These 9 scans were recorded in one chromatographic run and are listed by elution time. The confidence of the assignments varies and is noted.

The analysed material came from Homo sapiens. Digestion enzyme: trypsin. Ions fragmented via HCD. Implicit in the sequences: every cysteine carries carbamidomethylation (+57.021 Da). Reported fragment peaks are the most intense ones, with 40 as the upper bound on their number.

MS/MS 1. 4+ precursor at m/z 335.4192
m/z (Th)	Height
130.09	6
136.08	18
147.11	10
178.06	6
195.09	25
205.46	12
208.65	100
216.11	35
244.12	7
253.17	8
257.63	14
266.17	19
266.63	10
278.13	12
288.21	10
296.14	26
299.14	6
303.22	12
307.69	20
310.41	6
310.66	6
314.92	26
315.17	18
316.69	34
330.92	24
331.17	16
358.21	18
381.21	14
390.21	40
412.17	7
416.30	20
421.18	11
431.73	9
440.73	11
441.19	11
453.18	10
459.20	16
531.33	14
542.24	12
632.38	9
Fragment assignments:
| m/z | ion |
|---|---|
| 208.65 | y(3)^2 |
| 390.21 | y(6)^2 |
| 316.69 | y(5)^2 |
| 296.14 | b(3) |
| 195.09 | b(2) |
| 330.92 | p-H2O^4 |
| 307.69 | y(5)-H2O^2 |
| 416.30 | y(3) |
| 266.17 | y(4)^2 |
| 358.21 | y(6)-CH4SO^2 |
| 136.08 | immonium Y |
| 331.17 | p-H2O^4 13C |
| 459.20 | b(4) |
| 531.33 | y(4) |
| 381.21 | y(6)-H2O^2 |
| 542.24 | b(5)-H2O |
| 278.13 | b(3)-H2O |
| 303.22 | y(2) |
| 440.73 | y(7)^2 |
| 147.11 | y(1) |
| 453.18 | b(8)-H2O^2 |
| 632.38 | y(5) |
| 431.73 | y(7)-H2O^2 |
| 130.09 | y(1)-NH3 |
Hits: {"GHTYTM[Oxidation]TDIRK": "very strong, 99%"}
Error: +5.9 ppm
Protein's organism: Homo sapiens

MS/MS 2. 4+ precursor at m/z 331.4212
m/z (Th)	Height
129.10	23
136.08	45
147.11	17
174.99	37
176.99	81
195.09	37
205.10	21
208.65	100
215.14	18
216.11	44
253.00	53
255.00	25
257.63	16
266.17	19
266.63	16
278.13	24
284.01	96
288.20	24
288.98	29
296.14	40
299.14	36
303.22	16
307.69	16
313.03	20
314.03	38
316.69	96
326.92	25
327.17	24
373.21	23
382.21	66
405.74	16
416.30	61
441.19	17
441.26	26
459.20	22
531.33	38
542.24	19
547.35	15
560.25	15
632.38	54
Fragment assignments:
| m/z | ion |
|---|---|
| 208.65 | y(3)^2 |
| 316.69 | y(5)^2 |
| 382.21 | y(6)^2 |
| 416.30 | y(3) |
| 632.38 | y(5) |
| 136.08 | immonium Y |
| 296.14 | b(3) |
| 531.33 | y(4) |
| 195.09 | b(2) |
| 326.92 | p-H2O^4 |
| 278.13 | b(3)-H2O |
| 327.17 | p-NH3^4 |
| 129.10 | y(1)-H2O |
| 459.20 | b(4) |
| 266.17 | y(4)^2 |
| 542.24 | b(5)-H2O |
| 147.11 | y(1) |
| 441.19 | b(4)-H2O |
| 303.22 | y(2) |
| 307.69 | y(5)-H2O^2 |
| 560.25 | b(5) |
Hits: {"GHTYTMTDIRK": "very strong, 99%"}
Error: +8.2 ppm
Protein's organism: Homo sapiens

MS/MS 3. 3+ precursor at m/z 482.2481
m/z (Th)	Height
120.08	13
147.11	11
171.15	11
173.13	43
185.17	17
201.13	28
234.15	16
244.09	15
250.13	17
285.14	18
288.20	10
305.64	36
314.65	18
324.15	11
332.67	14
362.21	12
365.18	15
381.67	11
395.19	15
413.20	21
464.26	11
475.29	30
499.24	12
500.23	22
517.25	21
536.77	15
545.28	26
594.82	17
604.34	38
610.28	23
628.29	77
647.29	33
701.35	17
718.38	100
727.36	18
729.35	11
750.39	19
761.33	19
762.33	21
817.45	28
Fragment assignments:
| m/z | ion |
|---|---|
| 718.38 | y(6) |
| 628.29 | b(5) |
| 604.34 | y(5) |
| 305.64 | b(5)-H2O^2 |
| 475.29 | y(4) |
| 817.45 | y(7) |
| 610.28 | b(5)-H2O |
| 500.23 | b(4) |
| 413.20 | b(3) |
| 727.36 | b(6) |
| 285.14 | b(2) |
| 314.65 | b(5)^2 |
| 701.35 | y(6)-NH3 |
| 234.15 | y(2) |
| 244.09 | internal NE |
| 395.19 | b(3)-H2O |
| 120.08 | immonium F |
| 362.21 | y(3) |
| 147.11 | y(1) |
| 464.26 | y(8)-H2O^2 |
Hits: {"HFQSQVNELQSK": "very strong, 99%"}
Error: +8.2 ppm
Protein's organism: Homo sapiens

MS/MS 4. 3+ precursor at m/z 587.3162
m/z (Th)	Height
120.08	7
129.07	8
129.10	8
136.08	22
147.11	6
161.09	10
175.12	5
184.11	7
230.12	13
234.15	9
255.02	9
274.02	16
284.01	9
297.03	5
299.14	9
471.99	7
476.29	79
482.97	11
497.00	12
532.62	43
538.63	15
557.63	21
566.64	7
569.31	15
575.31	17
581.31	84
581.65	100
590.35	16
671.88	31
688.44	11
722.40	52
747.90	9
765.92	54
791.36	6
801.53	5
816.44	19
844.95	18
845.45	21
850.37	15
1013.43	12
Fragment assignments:
| m/z | ion |
|---|---|
| 581.65 | p-H2O^3 13C |
| 581.31 | p-H2O^3 |
| 476.29 | y(8)^2 |
| 765.92 | y(13)^2 |
| 722.40 | y(12)^2 |
| 671.88 | y(11)^2 |
| 136.08 | immonium Y |
| 845.45 | y(15)^2 13C |
| 816.44 | y(14)^2 |
| 844.95 | y(15)^2 |
| 590.35 | y(10)^2 |
| 230.12 | b(3) |
| 234.15 | y(2) |
| 299.14 | b(4)-H2O |
| 129.10 | y(1)-H2O |
| 129.07 | b(2) |
| 120.08 | immonium F |
| 147.11 | y(1) |
| 791.36 | b(8)-H2O |
Hits: {"AGTSTYIDTRTVFLSK": "very strong, 99%"}
Error: +6.6 ppm
Protein's organism: Homo sapiens

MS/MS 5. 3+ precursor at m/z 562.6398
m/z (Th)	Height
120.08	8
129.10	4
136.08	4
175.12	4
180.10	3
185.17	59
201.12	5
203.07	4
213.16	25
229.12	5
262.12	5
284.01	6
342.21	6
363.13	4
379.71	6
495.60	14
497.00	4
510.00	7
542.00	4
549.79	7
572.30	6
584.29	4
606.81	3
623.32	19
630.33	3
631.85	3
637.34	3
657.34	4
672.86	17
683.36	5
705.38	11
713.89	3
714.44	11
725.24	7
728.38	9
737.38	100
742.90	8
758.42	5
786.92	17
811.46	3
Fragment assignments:
| m/z | ion |
|---|---|
| 737.38 | y(12)^2 |
| 185.17 | a(2) |
| 213.16 | b(2) |
| 623.32 | y(10)^2 |
| 672.86 | y(11)^2 |
| 786.92 | y(13)^2 |
| 705.38 | y(12)-CH4SO^2 |
| 728.38 | y(12)-H2O^2 |
| 120.08 | immonium F |
| 549.79 | y(9)^2 |
| 342.21 | b(3) |
| 229.12 | internal VE |
| 201.12 | internal VE-CO |
| 683.36 | y(5) |
| 584.29 | y(4) |
| 136.08 | immonium Y |
| 175.12 | y(1) |
| 811.46 | y(6) |
Hits: {"LVEVFSAEKVYM[Oxidation]VR": "very strong, 99%"}
Error: +7.0 ppm
Protein's organism: Homo sapiens

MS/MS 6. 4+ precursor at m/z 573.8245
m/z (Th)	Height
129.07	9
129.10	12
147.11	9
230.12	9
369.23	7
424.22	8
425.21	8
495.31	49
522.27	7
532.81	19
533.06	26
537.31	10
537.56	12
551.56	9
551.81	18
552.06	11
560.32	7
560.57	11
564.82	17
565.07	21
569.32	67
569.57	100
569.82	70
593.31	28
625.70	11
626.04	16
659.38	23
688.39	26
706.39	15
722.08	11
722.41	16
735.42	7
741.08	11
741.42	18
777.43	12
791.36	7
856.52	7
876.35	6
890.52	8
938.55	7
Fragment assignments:
| m/z | ion |
|---|---|
| 569.57 | p-NH3^4 |
| 569.82 | p-NH3^4 13C |
| 569.32 | p-H2O^4 |
| 495.31 | y(12)^3 |
| 688.39 | y(17)^3 |
| 659.38 | y(16)^3 |
| 741.42 | y(19)^3 13C |
| 626.04 | y(15)^3 13C |
| 722.41 | y(18)^3 13C |
| 129.10 | y(1)-H2O |
| 741.08 | y(19)^3 |
| 722.08 | y(18)^3 |
| 625.70 | y(15)^3 |
| 230.12 | b(3) |
| 147.11 | y(1) |
| 129.07 | b(2) |
| 791.36 | b(8)-H2O |
| 856.52 | y(14)^2 |
Hits: {"AGTSTYIDTRTVFLSKYLKK": "strong, 90%"}
Error: +7.1 ppm
Protein's organism: Homo sapiens

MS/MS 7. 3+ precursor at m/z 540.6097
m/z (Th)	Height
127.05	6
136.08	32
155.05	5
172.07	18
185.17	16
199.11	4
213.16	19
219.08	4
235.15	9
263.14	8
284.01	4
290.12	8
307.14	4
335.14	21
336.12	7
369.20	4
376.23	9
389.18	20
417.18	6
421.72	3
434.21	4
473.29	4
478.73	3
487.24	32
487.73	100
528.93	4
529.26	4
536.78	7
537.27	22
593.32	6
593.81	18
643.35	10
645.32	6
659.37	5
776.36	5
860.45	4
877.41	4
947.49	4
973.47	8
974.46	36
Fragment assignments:
| m/z | ion |
|---|---|
| 487.73 | y(8)^2 |
| 974.46 | y(8) |
| 136.08 | immonium Y |
| 537.27 | y(9)^2 |
| 335.14 | b(3) |
| 213.16 | internal VL |
| 593.81 | y(10)^2 |
| 172.07 | b(2) |
| 185.17 | internal VL-CO |
| 643.35 | y(11)^2 |
| 235.15 | internal YV-CO |
| 376.23 | internal YVL |
| 263.14 | internal YV |
| 645.32 | y(5) |
| 417.18 | b(4)-NH3 |
| 776.36 | y(6) |
| 155.05 | b(2)-NH3 |
| 877.41 | y(7) |
| 369.20 | y(3) |
| 434.21 | b(4) |
| 307.14 | a(3) |
| 199.11 | internal PT |
| 478.73 | y(8)-H2O^2 |
Hits: {"GNYVLVPTMFQ[Deamidated]HGR": "very strong, 99%"}
Error: +9.0 ppm
Protein's organism: Homo sapiens

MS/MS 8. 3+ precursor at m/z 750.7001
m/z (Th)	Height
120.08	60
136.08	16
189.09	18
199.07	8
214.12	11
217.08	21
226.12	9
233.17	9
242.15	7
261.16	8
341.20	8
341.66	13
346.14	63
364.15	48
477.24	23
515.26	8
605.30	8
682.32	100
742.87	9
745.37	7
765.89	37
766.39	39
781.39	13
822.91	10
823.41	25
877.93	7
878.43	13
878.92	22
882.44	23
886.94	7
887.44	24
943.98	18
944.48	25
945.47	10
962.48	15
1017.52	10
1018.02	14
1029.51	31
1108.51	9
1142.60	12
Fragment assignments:
| m/z | ion |
|---|---|
| 682.32 | y(6) |
| 346.14 | b(3)-H2O |
| 120.08 | immonium F |
| 364.15 | b(3) |
| 766.39 | y(13)^2 13C |
| 765.89 | y(13)^2 |
| 1029.51 | y(9) |
| 944.48 | y(16)^2 13C |
| 823.41 | y(14)^2 |
| 887.44 | y(15)^2 |
| 882.44 | y(8) |
| 477.24 | b(4) |
| 878.92 | y(15)-NH3^2 |
| 217.08 | b(2) |
| 943.98 | y(16)^2 |
| 189.09 | a(2) |
| 136.08 | immonium Y |
| 1018.02 | y(17)^2 13C |
| 781.39 | y(7) |
| 341.66 | y(6)^2 |
| 878.43 | y(15)-H2O^2 |
| 1142.60 | y(10) |
| 1017.52 | y(17)^2 |
| 226.12 | internal PQ |
| 1108.51 | b(9) |
| 233.17 | internal FL-CO |
| 199.07 | b(2)-H2O |
| 515.26 | y(9)^2 |
| 341.20 | y(3) |
| 261.16 | internal FL |
| 605.30 | b(5) |
| 242.15 | internal LQ |
Hits: {"DTFLQN[Deamidated]PQYIFTVPEDGHK": "moderate, 80%", "DTFLQNPQ[Deamidated]YIFTVPEDGHK": "very weak, 15%", "DTFLQ[Deamidated]NPQYIFTVPEDGHK": "very weak, 5%"}
Same sequence; the site is what is uncertain.
Protein's organism: Homo sapiens

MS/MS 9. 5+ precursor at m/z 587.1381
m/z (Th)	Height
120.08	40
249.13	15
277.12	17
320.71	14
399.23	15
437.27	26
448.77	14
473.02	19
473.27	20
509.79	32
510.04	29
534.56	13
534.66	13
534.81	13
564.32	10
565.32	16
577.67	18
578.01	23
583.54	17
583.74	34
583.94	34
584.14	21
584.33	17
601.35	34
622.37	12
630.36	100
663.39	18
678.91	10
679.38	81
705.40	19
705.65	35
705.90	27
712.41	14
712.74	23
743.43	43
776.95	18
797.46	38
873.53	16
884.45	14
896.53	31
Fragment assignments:
| m/z | ion |
|---|---|
| 630.36 | y(16)^3 |
| 679.38 | y(17)^3 |
| 120.08 | immonium F |
| 797.46 | b(7) |
| 583.94 | p-NH3^5 13C |
| 601.35 | y(15)^3 |
| 583.74 | p-NH3^5 |
| 896.53 | b(8) |
| 712.74 | y(18)^3 13C |
| 578.01 | y(14)^3 13C |
| 584.14 | p-NH3^5 13C2 |
| 577.67 | y(14)^3 |
| 583.54 | p-H2O^5 |
| 584.33 | p-NH3^5 13C3 |
| 399.23 | b(7)^2 |
| 712.41 | y(18)^3 |
| 448.77 | b(8)^2 |
| 534.66 | y(13)^3 |
Hits: {"LGERLVEVFSAEKVYMVRLRNPLGR": "strong, 90%"}
Error: +9.0 ppm
Protein's organism: Homo sapiens